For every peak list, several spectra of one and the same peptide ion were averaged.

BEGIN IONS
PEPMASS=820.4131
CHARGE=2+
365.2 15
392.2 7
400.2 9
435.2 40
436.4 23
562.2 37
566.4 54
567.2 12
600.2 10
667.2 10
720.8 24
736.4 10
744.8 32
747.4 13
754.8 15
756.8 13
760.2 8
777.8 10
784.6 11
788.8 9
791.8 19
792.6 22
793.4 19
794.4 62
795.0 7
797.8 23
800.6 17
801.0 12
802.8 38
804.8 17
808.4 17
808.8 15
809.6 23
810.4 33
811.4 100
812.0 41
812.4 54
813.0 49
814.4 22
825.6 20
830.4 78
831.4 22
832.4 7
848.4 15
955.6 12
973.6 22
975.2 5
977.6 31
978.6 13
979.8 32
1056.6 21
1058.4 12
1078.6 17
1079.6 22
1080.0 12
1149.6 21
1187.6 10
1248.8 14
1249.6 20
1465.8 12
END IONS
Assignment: VYEVATFYTMFLR - 0.99
Chemical formula: C79H114N16O20S | Explained intensity: 40% | Cleavages seen: 9 of 12 | Order taken from the database: V1-E3, F11-L12
Peak labels:
- b3, 392.2
- y3, 435.2
- b5, 562.2
- y4, 566.4
- y5, 667.2
- b7, 810.4
- precursor-H2O^2+, 811.4
- y6, 830.4
- y6 isotope, 831.4
- b8-H2O, 955.6
- b8, 973.6
- y7, 977.6
- y7 isotope, 978.6
- b9-H2O, 1056.6
- y8, 1078.6
- y9, 1149.6
- b10-H2O, 1187.6
- y10, 1248.8
- b12, 1465.8

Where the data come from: This one is from Danio rerio. Ion dissociation was performed by CID. Fragments were measured at unit resolution, so match them within 0.5 m/z.